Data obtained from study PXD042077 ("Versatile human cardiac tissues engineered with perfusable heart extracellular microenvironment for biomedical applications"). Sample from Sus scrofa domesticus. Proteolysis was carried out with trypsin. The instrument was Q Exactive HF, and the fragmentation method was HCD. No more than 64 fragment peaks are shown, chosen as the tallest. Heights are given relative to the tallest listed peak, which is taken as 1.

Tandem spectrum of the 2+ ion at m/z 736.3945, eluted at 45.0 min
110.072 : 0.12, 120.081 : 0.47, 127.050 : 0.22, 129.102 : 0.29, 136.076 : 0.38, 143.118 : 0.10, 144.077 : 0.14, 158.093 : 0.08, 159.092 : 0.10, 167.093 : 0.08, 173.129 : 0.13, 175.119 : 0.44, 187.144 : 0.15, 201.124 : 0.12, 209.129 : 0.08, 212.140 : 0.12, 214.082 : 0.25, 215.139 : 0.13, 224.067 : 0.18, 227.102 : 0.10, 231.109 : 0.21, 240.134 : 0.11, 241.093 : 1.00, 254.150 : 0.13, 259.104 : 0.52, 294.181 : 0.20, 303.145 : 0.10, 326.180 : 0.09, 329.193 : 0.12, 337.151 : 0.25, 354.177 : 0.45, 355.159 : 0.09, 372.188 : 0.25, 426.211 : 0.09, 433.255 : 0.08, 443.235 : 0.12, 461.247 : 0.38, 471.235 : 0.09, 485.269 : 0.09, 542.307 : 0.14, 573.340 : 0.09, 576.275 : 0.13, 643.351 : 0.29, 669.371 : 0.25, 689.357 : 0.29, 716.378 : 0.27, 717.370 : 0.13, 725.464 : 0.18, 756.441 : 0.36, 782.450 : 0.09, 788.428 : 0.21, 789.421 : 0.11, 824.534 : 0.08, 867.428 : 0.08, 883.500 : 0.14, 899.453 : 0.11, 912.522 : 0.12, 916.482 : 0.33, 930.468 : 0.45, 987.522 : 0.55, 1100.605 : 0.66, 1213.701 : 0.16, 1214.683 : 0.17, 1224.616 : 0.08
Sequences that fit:
  (cam)-NSILAQVLDQSAR - 70%
Assigned peaks: b2-H2O 241.09, y10 1100.61, y9 987.52, b2 259.10, b3-H2O 354.18, y1 175.12, y4 461.25, y8 916.48, y6 689.36, b3 372.19, a2 231.11, y7 788.43, a1 144.08, y5 576.28, int(SI-CO) 173.13, y4-H2O 443.24, int(SI) 201.12, y8-NH3 899.45, b3-NH3 355.16, b4 485.27, y1-NH3 158.09